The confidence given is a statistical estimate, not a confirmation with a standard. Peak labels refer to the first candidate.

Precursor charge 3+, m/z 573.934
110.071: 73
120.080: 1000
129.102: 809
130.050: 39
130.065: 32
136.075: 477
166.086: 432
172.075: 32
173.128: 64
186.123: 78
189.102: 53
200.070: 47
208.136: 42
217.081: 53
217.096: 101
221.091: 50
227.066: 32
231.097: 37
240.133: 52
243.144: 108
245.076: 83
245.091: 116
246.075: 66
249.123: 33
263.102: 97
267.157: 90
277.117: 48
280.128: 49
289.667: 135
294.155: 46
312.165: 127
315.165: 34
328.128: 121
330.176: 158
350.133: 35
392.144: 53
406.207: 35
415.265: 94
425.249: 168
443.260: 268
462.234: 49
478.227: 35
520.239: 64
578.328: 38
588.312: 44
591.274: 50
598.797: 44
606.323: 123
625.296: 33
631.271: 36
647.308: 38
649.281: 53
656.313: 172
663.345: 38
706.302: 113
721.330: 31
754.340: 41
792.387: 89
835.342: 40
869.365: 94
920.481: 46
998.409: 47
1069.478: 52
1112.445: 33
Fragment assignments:
166.09 y1 +F
280.13 y2 +N
243.14 b3 +GGK
330.18 b4 +S
443.26 b5 +I
606.32 b6 +Y
663.35 b7 +G
792.39 b8 +E
920.48 b9 +K
598.80 b11²⁺ +FE
656.31 b12²⁺ +D
263.10 y2-NH3
392.14 y3-NH3
312.17 b4-H2O
425.25 b5-H2O
588.31 b6-H2O
647.31 b12-H2O²⁺
415.27 a5
578.33 a6
186.12 internal-GK
217.08 internal-ED-CO
221.09 internal-YG
227.07 internal-ED-H2O
245.08 internal-ED
249.12 internal-FE-CO
277.12 internal-FE
315.17 internal-GEK
350.13 internal-YGE
462.23 internal-GEKF
478.23 internal-YGEK
520.24 internal-KFED
120.08 imm(F)
136.08 imm(Y)
Ranked matches:
- GGKSIYGEKFEDENF	0.99
PTMs: none | Calculated monoisotopic mass: 1718.7788 Da | Precursor neutral mass: 1718.780 Da | Residues the ladder does not order: G1-K3, F10-E11

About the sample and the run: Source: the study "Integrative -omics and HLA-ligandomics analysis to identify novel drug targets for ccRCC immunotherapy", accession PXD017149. The sample was sourced from Homo sapiens. The sample: material: tumor tissue; clinical group: clear cell renal cell carcinoma; extract: HLA class II peptides (Tü39 and L243 immunoprecipitation). No protease step here; the peptides were measured undigested. The fragmentation method was HCD, and the measurements were made on LTQ Orbitrap.